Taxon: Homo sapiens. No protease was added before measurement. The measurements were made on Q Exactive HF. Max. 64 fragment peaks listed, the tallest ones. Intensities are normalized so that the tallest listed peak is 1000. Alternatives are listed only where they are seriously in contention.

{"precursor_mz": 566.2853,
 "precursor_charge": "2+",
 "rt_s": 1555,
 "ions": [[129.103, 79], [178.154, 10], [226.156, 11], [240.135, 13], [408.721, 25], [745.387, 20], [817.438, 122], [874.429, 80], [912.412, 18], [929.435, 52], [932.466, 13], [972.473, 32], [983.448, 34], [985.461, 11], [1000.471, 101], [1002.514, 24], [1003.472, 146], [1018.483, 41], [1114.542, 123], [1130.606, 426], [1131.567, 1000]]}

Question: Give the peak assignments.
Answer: 745.387 -> y6, 874.429 -> y7 +E, 1003.472 -> y8 +E, 929.435 -> b7, 1000.471 -> b8 +A, 985.461 -> y8-H2O, 240.135 -> b2-H2O, 912.412 -> b7-NH3, 983.448 -> b8-NH3, 972.473 -> a8, 1131.567 -> precursor

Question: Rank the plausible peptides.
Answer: KEEERQEAL
Reliability: 99%

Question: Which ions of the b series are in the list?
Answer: b7 and b8.

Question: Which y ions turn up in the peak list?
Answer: y6, y7 and y8.